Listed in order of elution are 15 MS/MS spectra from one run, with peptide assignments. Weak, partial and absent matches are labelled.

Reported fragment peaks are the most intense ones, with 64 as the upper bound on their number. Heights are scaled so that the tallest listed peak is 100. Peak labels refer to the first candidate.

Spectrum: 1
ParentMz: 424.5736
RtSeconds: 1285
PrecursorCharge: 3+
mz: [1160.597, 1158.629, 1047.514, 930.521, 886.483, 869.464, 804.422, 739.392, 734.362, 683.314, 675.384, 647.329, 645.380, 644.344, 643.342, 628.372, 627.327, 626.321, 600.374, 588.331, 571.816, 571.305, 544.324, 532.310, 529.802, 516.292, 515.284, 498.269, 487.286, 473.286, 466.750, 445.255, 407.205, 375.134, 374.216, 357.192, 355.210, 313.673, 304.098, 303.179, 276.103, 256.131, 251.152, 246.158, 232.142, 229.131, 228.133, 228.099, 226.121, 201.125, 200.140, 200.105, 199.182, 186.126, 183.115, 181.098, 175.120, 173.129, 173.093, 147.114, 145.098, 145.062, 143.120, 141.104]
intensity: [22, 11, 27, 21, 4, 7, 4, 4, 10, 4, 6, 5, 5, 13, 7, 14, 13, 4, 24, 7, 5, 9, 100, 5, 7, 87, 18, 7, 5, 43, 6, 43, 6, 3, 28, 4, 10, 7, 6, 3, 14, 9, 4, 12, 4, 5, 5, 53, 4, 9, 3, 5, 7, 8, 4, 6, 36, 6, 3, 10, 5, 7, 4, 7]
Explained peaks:
mz,ion
175.120,y1 +R
246.158,y2 +A
374.216,y3 +Q
445.255,y4 +A
516.292,y5 +A
886.483,y8 +ELQ
1158.629,y10 +SK(+57.02)
201.125,b2 +LS
515.284,b4 +K(+57.02)E
628.372,b5 +L
229.131,y2-NH3
357.192,y3-NH3
627.327,y6-NH3
571.305,y10-NH3++
183.115,b2-H2O
173.129,a2
600.374,a5
Likeliest peptide: LSK(+57.02)ELQAAQAR
Estimated confidence: uncertain, 55%
Other possibilities: (+57.02)-LSKELQAAQAR - outside chance, 15%

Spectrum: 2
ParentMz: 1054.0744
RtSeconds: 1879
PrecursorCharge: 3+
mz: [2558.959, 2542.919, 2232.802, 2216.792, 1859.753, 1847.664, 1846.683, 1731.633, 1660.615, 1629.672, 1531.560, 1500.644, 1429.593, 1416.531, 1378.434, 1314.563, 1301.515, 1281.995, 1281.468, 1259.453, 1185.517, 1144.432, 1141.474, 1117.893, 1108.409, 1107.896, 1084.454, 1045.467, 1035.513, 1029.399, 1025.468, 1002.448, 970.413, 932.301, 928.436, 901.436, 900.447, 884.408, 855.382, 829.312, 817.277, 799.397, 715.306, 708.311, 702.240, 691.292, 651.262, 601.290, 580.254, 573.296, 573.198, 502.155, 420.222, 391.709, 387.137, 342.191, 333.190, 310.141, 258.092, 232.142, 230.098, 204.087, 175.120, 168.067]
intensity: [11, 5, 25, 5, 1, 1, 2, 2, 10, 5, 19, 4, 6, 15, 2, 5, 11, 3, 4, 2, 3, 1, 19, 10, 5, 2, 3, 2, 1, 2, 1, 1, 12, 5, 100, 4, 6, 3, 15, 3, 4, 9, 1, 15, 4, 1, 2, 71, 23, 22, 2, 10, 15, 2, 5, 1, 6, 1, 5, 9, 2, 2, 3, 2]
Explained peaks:
mz,ion
175.120,y1 +R
232.142,y2 +G
333.190,y3 +T
420.222,y4 +S
580.254,y5 +C(+57.02)
708.311,y6 +Q
855.382,y7 +F
970.413,y8 +D
1084.454,y9 +N
1141.474,y10 +G
1301.515,y11 +C(+57.02)
651.262,y11++
1416.531,y12 +D
1531.560,y13 +D
1660.615,y14 +E
1731.633,y15 +A
1846.683,y16 +D
2232.802,y19 +PC(+57.02)E
342.191,b2 +(+57.02)-RQ
601.290,b4 +C(+57.02)V
799.397,b6 +PT
928.436,b7 +E
1185.517,b9 +PC(+57.02)
1314.563,b10 +E
1429.593,b11 +D
715.306,b11++
1500.644,b12 +A
1629.672,b13 +E
691.292,y6-NH3
1107.896,y19-H2O++
2542.919,y22-NH3
1144.432,b19-H2O++
1281.995,b21-H2O++
573.296,a4
900.447,a7
230.098,int(PC(+57.02)-CO)
258.092,int(PC(+57.02))
387.137,int(EPC(+57.02))
573.198,int(PC(+57.02)EDA)
702.240,int(PC(+57.02)EDAE)
Likeliest peptide: (+57.02)-RQC(+57.02)VPTEPC(+57.02)EDAEDDC(+57.02)GNDFQC(+57.02)STGR
Estimated confidence: favoured, 70%

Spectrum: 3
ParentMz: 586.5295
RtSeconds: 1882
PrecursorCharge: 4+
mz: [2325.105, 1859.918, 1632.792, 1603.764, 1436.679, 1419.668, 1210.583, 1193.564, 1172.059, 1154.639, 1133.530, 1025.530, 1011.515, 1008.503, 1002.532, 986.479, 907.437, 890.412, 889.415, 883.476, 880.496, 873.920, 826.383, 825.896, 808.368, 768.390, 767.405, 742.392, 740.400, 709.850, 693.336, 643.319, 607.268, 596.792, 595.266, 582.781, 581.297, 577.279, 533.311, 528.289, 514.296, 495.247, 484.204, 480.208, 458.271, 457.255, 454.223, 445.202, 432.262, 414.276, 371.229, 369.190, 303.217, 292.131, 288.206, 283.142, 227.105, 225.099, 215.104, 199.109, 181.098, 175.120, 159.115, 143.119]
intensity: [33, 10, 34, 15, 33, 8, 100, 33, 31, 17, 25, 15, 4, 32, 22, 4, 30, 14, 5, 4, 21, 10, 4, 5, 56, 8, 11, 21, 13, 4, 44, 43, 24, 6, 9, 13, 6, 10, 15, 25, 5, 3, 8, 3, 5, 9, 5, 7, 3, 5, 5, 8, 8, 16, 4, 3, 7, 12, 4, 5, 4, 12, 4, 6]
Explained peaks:
mz,ion
175.120,y1 +R
303.217,y2 +K
432.262,y3 +E
533.311,y4 +T
693.336,y5 +C(+57.02)
808.368,y6 +D
907.437,y7 +V
454.223,y7++
1133.530,y9 +PE
1632.792,y13
873.920,y14++ +N
1859.918,y15 +I
225.099,b2 +HS
484.204,b4 +VC(+57.02)
1210.583,b10
1436.679,b12 +PE
768.390,b13++ +V
825.896,b14++ +D
889.415,y7-H2O
890.412,y7-NH3
1193.564,b10-NH3
596.792,b10-H2O++
1419.668,b12-NH3
709.850,b12-H2O++
1172.059,p++
199.109,int(PE-CO)
215.104,int(VD)
227.105,int(PE)
Likeliest peptide: HSVC(+57.02)INGK(+14.02)WNPEVDC(+57.02)TEKR
Estimated confidence: probable, 85%

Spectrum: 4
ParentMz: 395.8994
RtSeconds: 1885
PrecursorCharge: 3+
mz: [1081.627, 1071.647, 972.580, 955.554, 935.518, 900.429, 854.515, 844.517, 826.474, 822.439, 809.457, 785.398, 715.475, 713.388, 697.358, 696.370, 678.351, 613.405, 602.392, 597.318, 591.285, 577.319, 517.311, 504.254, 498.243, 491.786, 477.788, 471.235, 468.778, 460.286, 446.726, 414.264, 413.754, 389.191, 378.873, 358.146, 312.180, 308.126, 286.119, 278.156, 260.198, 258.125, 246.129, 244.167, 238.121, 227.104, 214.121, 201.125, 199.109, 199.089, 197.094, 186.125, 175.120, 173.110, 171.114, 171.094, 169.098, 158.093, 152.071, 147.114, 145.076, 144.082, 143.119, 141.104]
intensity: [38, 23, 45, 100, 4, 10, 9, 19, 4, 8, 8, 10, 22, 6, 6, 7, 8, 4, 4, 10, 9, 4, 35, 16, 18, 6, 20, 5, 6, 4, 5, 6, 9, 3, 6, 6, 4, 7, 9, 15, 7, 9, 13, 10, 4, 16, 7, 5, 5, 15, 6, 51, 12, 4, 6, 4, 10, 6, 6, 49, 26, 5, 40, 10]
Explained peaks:
mz,ion
147.114,y1 +K
260.198,y2 +I
602.392,y5 +K(+14.02)EA
715.475,y6 +L
844.517,y7 +E
972.580,y8 +Q
1071.647,y9 +V
214.121,b2 +NV
413.754,y7-H2O++
955.554,y8-NH3
477.788,y8-H2O++
197.094,b2-NH3
186.125,a2
Likeliest peptide: NVQELK(+14.02)EAIK
Estimated confidence: probable, 85%

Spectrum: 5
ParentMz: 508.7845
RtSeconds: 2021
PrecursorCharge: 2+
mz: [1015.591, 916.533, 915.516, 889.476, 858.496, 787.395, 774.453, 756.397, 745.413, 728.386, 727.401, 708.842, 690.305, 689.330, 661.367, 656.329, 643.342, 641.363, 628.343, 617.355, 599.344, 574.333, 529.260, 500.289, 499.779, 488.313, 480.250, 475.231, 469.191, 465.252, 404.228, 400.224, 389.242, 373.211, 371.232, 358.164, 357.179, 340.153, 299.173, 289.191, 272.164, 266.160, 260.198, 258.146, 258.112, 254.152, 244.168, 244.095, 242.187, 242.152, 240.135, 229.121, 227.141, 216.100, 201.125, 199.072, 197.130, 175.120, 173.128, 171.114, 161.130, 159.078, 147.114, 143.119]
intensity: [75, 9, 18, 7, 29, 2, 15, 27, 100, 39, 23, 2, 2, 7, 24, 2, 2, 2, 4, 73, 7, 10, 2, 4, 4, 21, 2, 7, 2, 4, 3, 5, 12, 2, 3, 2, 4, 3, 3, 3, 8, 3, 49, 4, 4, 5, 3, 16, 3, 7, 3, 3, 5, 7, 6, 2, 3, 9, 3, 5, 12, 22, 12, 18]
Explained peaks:
mz,ion
161.130,y1 +K(+14.02)
260.198,y2 +V
389.242,y3 +E
488.313,y4 +V
617.355,y5 +E
745.413,y6 +Q
373.211,y6++
858.496,y7 +L
915.516,y8 +G
159.078,b2 +TG
272.164,b3 +L
400.224,b4 +Q
529.260,b5 +E
143.119,y1-H2O
242.187,y2-H2O
371.232,y3-H2O
599.344,y5-H2O
727.401,y6-H2O
728.386,y6-NH3
254.152,b3-H2O
244.168,a3
499.779,p-H2O++
171.114,int(GL)
201.125,int(EV-CO)
229.121,int(EV)
242.152,int(LQ)
258.112,int(QE)
299.173,int(GLQ)
340.153,int(EVE-H2O)
357.179,int(QEV)
358.164,int(EVE)
Likeliest peptide: TGLQEVEVK(+14.02)
Estimated confidence: probable, 90%

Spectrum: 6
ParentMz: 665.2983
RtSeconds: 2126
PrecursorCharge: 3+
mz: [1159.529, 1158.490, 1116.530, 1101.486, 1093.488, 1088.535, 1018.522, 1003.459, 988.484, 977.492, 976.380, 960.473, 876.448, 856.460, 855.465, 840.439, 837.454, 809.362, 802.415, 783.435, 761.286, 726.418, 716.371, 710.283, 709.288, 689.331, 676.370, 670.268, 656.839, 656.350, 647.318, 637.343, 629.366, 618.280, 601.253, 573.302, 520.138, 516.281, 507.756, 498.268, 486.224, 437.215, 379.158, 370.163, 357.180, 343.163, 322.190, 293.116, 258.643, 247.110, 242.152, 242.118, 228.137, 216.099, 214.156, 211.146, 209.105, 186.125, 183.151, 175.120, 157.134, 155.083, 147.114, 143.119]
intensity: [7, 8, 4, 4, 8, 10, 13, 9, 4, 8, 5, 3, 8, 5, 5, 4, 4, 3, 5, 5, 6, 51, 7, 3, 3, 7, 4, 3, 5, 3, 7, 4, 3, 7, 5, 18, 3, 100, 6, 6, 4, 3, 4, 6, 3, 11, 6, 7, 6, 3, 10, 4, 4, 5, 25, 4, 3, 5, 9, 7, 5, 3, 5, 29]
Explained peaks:
mz,ion
147.114,y1 +K
516.281,y5
258.643,y5++
629.366,y6 +I
726.418,y7 +P
855.465,y8 +E
1018.522,y9 +Y
242.152,b2 +(+57.02)-AI
357.180,b3 +D
486.224,b4 +E
601.253,b5 +D
761.286,b6 +C(+57.02)
976.380,b8 +SQ
498.268,y5-H2O
837.454,y8-H2O
214.156,a2
155.083,int(PG)
183.151,int(PI-CO)
211.146,int(PI)
216.099,int(SQ)
293.116,int(YE)
520.138,int(DEDC(+57.02))
Likeliest peptide: (+57.02)-AIDEDC(+57.02)SQYEPIPGSQK
Estimated confidence: favoured, 70%

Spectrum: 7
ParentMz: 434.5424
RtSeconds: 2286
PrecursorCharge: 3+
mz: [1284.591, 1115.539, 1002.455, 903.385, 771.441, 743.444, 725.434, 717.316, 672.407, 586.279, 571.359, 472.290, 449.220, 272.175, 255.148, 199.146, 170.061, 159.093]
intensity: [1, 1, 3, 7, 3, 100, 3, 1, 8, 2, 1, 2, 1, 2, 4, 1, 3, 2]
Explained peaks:
mz,ion
449.220,y3 +C(+71.04)QK
586.279,y4 +H
717.316,y5 +M
903.385,y7 +GE
1002.455,y8 +V
1115.539,y9 +L
272.175,a2
159.093,imm W
Likeliest peptide: WLVGEMHC(+71.04)QK
Estimated confidence: uncertain, 40%

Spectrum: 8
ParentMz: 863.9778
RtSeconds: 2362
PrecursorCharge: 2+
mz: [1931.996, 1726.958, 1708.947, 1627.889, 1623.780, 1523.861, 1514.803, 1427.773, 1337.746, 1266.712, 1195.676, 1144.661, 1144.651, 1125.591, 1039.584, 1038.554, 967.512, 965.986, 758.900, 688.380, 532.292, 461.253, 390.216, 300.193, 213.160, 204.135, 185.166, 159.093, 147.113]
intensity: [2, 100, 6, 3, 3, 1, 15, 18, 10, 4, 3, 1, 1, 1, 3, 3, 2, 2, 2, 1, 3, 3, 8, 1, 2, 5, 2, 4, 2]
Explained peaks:
mz,ion
147.113,y1 +K
204.135,y2 +G
390.216,y3 +W
461.253,y4 +A
532.292,y5 +A
1144.651,y10
1427.773,y13 +PAD
1514.803,y14 +S
1627.889,y15 +L
213.160,b2 +VL
300.193,b3 +S
1195.676,b11
1266.712,b12 +A
1337.746,b13 +A
185.166,a2
1726.958,p
159.093,imm W
Likeliest peptide: VLSPADKTNVK(+42.01)AAWGK
Estimated confidence: uncertain, 60%
Other possibilities: VLSPADK(+42.01)TNVKAAWGK - outside chance, 25%

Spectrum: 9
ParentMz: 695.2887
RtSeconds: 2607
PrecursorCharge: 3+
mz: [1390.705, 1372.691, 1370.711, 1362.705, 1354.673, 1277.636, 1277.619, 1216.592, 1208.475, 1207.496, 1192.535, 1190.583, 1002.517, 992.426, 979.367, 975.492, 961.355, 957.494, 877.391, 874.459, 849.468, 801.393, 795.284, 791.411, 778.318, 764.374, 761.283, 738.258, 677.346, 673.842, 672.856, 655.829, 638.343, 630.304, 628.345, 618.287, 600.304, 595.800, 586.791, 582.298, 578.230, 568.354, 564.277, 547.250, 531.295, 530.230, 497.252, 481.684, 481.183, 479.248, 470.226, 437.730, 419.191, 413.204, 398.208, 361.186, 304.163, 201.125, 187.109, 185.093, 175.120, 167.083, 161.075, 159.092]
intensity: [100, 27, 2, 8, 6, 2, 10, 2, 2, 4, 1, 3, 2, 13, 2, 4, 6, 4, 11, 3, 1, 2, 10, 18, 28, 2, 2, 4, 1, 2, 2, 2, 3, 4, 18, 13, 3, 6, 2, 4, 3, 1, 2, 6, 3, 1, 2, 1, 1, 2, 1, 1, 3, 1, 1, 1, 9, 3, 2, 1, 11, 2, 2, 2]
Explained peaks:
mz,ion
175.120,y1 +R
304.163,y2 +E
419.191,y3 +D
547.250,y4 +Q
618.287,y5 +A
778.318,y6 +C(+57.02)
877.391,y7 +V
992.426,y8 +D
1192.535,y10 +SL
578.230,b4
738.258,b5 +C(+57.02)
795.284,b6 +G
979.367,b8 +PS
961.355,b8-H2O
161.075,a1
413.204,int(PSLD)
Likeliest peptide: (+57.02)-MPYEC(+57.02)GPSLDVC(+57.02)AQDER
Estimated confidence: favoured, 70%

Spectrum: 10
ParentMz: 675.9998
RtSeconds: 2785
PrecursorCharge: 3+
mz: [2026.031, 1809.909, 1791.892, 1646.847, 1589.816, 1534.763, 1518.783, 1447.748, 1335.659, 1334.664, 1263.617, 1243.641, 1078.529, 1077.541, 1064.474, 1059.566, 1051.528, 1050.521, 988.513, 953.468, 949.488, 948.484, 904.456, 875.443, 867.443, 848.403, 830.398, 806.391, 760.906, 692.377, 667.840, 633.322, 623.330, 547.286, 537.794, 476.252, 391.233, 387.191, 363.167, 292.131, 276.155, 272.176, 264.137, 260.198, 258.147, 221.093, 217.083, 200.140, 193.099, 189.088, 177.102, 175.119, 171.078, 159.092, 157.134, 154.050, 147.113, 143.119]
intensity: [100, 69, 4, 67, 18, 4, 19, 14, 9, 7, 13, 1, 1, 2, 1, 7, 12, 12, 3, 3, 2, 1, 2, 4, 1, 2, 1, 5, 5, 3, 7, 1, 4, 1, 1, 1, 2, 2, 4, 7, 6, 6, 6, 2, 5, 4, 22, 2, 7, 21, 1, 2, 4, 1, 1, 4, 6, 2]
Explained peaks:
mz,ion
147.113,y1 +K
276.155,y2 +E
806.391,y8
1077.541,y10 +EK(+14.02)
1263.617,y11 +W
1334.664,y12 +A
667.840,y12++
1447.748,y13 +L
1518.783,y14 +A
1589.816,y15 +A
1646.847,y16 +G
1809.909,y17 +Y
217.083,b2 +SE
258.147,y2-H2O
387.191,y3-H2O
1791.892,y17-H2O
189.088,a2
193.099,int(YG-CO)
200.140,int(K(+14.02)G)
221.093,int(YG)
292.131,int(YGA)
363.167,int(YGAA)
159.092,imm W
1335.659,y12 iso1
Likeliest peptide: SEYGAALAWEK(+14.02)GSSGLEEK
Estimated confidence: favoured, 75%
Other possibilities: SEYGAALAWE(+14.02)KGSSGLEEK - outside chance, 15%

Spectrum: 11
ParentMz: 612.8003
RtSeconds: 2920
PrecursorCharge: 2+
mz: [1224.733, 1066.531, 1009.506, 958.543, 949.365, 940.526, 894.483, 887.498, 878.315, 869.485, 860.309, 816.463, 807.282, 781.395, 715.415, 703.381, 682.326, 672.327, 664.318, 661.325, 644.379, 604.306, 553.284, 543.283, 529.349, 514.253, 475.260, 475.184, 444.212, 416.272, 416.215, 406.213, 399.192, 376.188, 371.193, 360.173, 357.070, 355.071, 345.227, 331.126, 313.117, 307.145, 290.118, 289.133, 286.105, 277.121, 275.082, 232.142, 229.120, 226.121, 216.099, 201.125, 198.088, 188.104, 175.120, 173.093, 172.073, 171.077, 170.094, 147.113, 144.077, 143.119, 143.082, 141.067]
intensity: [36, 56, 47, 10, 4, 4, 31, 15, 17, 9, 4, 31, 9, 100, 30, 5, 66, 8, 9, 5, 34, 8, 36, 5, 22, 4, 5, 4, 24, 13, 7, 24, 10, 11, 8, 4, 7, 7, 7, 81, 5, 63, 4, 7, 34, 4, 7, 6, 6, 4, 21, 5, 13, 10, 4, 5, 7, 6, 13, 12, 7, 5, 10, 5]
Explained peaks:
mz,ion
147.113,y1 +K
307.145,y2 +C(+57.02)
406.213,y3 +V
553.284,y4 +F
682.326,y5 +E
781.395,y6 +V
894.483,y7 +I
1009.506,y8 +D
1066.531,y9 +G
216.099,b2 +(+57.02)-TG
331.126,b3 +D
444.212,b4 +I
543.283,b5 +V
672.327,b6 +E
289.133,y2-H2O
290.118,y2-NH3
664.318,y5-H2O
198.088,b2-H2O
313.117,b3-H2O
188.104,a2
416.215,a4
201.125,int(DI-CO)
229.120,int(DI)
277.121,int(EF)
376.188,int(VEF)
475.260,int(VEFV)
Likeliest peptide: (+57.02)-TGDIVEFVC(+57.02)K
Estimated confidence: probable, 85%

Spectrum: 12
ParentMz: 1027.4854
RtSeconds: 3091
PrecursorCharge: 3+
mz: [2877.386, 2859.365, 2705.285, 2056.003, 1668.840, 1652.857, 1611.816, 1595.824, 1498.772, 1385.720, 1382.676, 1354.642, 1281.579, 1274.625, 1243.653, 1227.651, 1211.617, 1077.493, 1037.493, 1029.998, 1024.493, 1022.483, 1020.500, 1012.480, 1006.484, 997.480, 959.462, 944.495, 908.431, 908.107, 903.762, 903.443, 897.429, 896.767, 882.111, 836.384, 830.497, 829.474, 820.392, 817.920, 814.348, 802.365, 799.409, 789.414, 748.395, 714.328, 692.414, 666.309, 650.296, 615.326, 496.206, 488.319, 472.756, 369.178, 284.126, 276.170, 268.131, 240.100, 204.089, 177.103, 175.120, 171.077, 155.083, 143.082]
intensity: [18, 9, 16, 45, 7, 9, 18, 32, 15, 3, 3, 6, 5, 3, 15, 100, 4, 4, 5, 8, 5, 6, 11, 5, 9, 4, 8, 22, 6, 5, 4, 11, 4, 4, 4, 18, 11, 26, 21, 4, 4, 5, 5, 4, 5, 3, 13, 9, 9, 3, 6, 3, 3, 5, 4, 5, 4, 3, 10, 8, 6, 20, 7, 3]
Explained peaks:
mz,ion
175.120,y1 +R
276.170,y2 +T
488.319,y4 +LV
692.414,y6 +GF
829.474,y7 +H
944.495,y8 +D
472.756,y8++
1227.651,y11 +PSV
1385.720,y13 +GT
1498.772,y14 +P(+15.99)
1611.816,y15 +P(+15.99)
1668.840,y16 +G
908.431,y17++ +M(+15.99)
959.462,y29+++
1024.493,b11
2859.365,y29-NH3
177.103,a2
268.131,int(P(+15.99)GP)
284.126,int(GP(+15.99)P(+15.99))
369.178,int(P(+15.99)GTP)
Likeliest peptide: GFP(+15.99)GPP(+15.99)GPDGLPGSM(+15.99)GP(+15.99)P(+15.99)GTPSVDHGFLVTR
Estimated confidence: outside chance, 15%
Other possibilities: GFP(+15.99)GP(+15.99)PGPDGLP(+15.99)GSMGP(+15.99)P(+15.99)GTPSVDHGFLVTR - outside chance, 10%; GFP(+15.99)GP(+15.99)PGPDGLP(+15.99)GSM(+15.99)GPP(+15.99)GTPSVDHGFLVTR - outside chance, 5%

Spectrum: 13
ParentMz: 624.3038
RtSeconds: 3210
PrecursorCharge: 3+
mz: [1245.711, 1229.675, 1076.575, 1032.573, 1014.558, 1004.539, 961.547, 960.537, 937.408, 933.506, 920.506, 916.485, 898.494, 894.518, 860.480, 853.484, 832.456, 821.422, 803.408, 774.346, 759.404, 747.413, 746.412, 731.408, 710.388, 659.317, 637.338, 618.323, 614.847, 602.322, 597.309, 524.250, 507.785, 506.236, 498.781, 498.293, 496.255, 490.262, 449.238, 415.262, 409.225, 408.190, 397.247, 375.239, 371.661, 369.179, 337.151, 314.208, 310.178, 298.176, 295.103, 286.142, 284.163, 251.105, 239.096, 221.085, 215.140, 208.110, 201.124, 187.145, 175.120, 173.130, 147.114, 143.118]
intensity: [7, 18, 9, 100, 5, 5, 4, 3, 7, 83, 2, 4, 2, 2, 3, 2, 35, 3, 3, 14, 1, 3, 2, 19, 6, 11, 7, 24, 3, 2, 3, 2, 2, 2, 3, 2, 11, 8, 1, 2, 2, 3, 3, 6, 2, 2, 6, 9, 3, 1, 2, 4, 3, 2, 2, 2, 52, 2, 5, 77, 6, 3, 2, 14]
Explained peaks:
mz,ion
175.120,y1 +R
409.225,y3 +AY
496.255,y4 +S
659.317,y5 +Y
774.346,y6 +D
937.408,y7 +Y
524.250,b4
637.338,b5 +L
821.422,b7 +PS
369.179,b3-H2O
506.236,b4-H2O
803.408,b7-H2O
916.485,b8-H2O
Likeliest peptide: (+57.02)-ELSHLPSLYDYSAYR
Estimated confidence: outside chance, 35%

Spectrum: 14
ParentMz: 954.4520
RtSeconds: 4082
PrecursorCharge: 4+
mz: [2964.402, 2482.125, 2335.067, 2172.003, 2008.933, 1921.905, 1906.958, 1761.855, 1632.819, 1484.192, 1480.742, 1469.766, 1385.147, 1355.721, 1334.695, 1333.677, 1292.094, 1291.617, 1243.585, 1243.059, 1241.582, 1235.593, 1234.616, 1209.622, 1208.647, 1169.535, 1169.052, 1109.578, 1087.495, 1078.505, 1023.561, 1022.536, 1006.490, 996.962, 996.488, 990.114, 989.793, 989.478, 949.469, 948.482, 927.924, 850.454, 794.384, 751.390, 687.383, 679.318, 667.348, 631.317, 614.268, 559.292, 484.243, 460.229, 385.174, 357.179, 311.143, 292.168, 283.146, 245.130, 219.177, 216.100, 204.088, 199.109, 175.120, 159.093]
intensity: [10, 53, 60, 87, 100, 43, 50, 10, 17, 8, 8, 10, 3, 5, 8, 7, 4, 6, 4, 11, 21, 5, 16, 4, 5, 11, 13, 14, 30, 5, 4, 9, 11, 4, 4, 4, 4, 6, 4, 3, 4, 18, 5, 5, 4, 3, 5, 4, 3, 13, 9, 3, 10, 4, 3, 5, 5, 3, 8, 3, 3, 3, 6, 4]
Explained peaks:
mz,ion
175.120,y1 +R
1022.536,y8
1109.578,y9 +S
1208.647,y10 +V
1355.721,y11 +F
1469.766,y12 +N
1632.819,y13 +Y
1761.855,y14 +E
1921.905,y15 +C(+57.02)
2008.933,y16 +S
2172.003,y17 +Y
2335.067,y18 +Y
2482.125,y19 +F
1241.582,y19++
292.168,b2 +YK
751.390,b6
850.454,b7 +V
1234.616,b11
1333.677,b12 +V
667.348,b12++
1480.742,b13 +F
679.318,y5-NH3
199.109,int(PT)
216.100,int(SQ)
245.130,int(PF)
283.146,int(FY-CO)
311.143,int(FY)
385.174,int(PTGE)
484.243,int(PTGEV)
559.292,int(PFSQV)
631.317,int(PTGEVF)
159.093,imm W
Likeliest peptide: YKPFSQVPTGEVFYYSC(+57.02)EYNFVSPSK(+14.02)SFWTR
Estimated confidence: probable, 85%

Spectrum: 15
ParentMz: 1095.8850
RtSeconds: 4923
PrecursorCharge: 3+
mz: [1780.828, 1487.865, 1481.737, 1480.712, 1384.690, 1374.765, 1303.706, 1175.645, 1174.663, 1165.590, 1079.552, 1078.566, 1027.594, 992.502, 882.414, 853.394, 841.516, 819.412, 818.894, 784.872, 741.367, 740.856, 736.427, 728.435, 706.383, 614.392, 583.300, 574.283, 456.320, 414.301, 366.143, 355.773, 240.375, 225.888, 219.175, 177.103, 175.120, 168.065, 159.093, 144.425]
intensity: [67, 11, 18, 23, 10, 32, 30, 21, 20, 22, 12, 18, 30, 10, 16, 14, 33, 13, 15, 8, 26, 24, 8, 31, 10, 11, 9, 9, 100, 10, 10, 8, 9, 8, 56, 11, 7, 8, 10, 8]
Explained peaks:
mz,ion
456.320,y4
614.392,y6 +GT
728.435,y7 +N
841.516,y8 +I
1027.594,y9 +W
1174.663,y10 +F
1303.706,y11 +E
1374.765,y12 +A
706.383,b6
1078.566,b9 +IC(+57.02)V
1165.590,b10 +S
583.300,b10++
1480.712,b12 +WE
740.856,b12++
574.283,b10-H2O++
818.894,b14-H2O++
1780.828,b16-H2O
159.093,imm W
Likeliest peptide: FPAPVH(+57.02)IC(+57.02)VSWESSSGIAEFWINGTPLVK
Estimated confidence: outside chance, 15%
Other possibilities: (+57.02)-FPAPVHIC(+57.02)VSWESSSGIAEFWINGTPLVK - outside chance, 15%

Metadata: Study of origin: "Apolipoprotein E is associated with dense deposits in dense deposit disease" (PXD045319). The sample was taken from Homo sapiens. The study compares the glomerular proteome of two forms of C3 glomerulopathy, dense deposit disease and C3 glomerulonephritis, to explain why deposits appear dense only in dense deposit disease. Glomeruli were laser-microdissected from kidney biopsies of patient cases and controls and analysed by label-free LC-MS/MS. Conditions of this sample: material: laser-microdissected glomeruli (FFPE kidney biopsy); clinical group: dense deposit disease. Proteins were digested with trypsin.